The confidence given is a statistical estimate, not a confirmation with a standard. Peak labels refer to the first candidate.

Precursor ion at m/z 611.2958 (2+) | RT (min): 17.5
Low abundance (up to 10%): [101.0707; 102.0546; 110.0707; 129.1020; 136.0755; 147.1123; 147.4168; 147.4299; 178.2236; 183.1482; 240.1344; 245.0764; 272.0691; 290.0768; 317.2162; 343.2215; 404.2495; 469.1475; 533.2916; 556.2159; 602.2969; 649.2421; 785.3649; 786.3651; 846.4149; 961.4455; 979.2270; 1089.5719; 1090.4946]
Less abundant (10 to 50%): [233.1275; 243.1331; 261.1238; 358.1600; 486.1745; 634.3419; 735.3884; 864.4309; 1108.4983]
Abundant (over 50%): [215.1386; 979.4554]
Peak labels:
- 147.1123: y1
- 317.2162: y3
- 404.2495: y4
- 533.2916: y5
- 634.3419: y6
- 735.3884: y7
- 864.4309: y8
- 979.4554: y9
- 1108.4983: y10
- 243.1331: b2
- 358.1600: b3
- 129.1020: y1-H2O
- 846.4149: y8-H2O
- 961.4455: y9-H2O
- 1090.4946: y10-H2O
- 215.1386: a2
- 245.0764: internal-ED
- 102.0546: E immonium
Likeliest peptide: LEDETTESAVK
Probability correct: 99%
Chemical formula: C50H84N12O23 | Matched intensity: 73%

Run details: Recorded with HCD fragmentation (instrument: Orbitrap Fusion ETD). No biological sample was used; the peptides were synthesised.